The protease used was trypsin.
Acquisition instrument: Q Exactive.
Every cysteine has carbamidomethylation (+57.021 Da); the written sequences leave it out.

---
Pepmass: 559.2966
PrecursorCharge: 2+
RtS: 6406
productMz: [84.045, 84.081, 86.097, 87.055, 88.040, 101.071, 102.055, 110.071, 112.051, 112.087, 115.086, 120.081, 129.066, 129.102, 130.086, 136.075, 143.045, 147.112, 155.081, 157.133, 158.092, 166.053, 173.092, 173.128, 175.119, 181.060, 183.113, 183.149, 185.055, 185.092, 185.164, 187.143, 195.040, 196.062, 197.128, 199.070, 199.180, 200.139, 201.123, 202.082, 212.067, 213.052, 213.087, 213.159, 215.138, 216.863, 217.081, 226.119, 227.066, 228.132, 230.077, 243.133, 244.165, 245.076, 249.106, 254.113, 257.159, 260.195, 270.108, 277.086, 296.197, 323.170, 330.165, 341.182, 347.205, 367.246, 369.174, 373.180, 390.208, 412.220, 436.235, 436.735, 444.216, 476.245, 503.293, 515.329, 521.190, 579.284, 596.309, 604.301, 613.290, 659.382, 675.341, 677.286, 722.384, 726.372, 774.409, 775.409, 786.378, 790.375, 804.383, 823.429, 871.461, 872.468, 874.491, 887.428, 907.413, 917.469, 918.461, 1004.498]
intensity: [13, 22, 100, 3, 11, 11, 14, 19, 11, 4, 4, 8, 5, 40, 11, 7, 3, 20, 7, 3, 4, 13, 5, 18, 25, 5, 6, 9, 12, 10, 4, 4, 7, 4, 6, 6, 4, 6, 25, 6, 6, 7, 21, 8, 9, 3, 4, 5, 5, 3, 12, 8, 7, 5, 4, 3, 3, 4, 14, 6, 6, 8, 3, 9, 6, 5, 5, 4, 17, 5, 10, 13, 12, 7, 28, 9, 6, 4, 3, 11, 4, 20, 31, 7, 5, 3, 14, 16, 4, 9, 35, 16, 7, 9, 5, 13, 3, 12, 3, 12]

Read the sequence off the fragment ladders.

Since the precursor at m/z 559.2966 has charge 2+, its neutral mass is 1116.579 Da.

y ladder from the C-terminus, baseline water + proton = 19.018:
y1 175.119: +156.101 = R
y3 347.205: +172.086 = possibly A + T (order not shown)
y4 476.245: +129.040 = E
y5 604.301: +128.056 = Q
y6 675.341: +71.040 = A
y7 804.383: +129.042 = E
y8 917.469: +113.086 = L/I
y9 1004.498: +87.029 = S
Taking the last y ion from MH+ leaves 113.09 = L/I

Together the steps give LSLEAQE[172.086 Da]R, with each open stretch written as its mass. Leu and Ile weigh the same, so both are written L.

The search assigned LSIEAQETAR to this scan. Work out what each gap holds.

TA accounts for the 172.086 gap (calc. 172.085).
Its calculated mass is 1116.578 Da, and the precursor gives 1116.579.

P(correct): 0.99
Fragment assignments:
175.12 → y1
347.21 → y3
476.25 → y4
604.30 → y5
675.34 → y6
804.38 → y7
917.47 → y8
1004.50 → y9
201.12 → b2
158.09 → y1-NH3
786.38 → y7-H2O
183.11 → b2-H2O
296.20 → b3-H2O
173.13 → a2
330.17 → int. SIE
84.05 → imm(E-H2O)
86.10 → imm(L/I)
101.07 → imm(Q)
102.06 → imm(E)
112.09 → imm(R-NH3)